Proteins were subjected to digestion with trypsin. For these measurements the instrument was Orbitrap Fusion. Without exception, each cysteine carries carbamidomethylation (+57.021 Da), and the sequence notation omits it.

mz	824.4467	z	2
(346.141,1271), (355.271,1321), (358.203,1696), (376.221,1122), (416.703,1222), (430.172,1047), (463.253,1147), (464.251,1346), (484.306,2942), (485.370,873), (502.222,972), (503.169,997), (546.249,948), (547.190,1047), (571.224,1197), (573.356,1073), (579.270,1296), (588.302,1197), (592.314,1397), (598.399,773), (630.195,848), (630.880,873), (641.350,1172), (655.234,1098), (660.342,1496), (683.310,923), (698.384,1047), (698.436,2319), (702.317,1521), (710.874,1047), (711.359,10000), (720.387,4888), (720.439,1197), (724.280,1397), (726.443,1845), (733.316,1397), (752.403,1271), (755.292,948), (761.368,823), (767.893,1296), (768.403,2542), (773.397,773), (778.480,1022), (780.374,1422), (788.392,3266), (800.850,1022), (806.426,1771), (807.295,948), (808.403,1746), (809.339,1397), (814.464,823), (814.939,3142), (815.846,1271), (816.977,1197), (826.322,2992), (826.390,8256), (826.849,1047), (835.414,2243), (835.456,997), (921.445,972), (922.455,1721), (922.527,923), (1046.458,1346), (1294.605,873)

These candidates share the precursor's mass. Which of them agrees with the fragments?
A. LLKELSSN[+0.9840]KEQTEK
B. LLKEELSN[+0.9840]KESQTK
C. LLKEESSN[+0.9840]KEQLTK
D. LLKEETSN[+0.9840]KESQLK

Choice B (LLKEELSN[+0.9840]KESQTK). b and y ions matched in the spectrum: 4 for A, 10 for B, 4 for C and 4 for D.

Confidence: 95%
Interpreted peaks: 355.271 b3 | 358.203 y3-H2O | 376.221 y3 | 463.253 y4 | 484.306 b4 | 711.359 y12++ | 720.387 y6 | 726.443 b6 | 767.893 y13++ | 835.414 y7 | 922.455 y8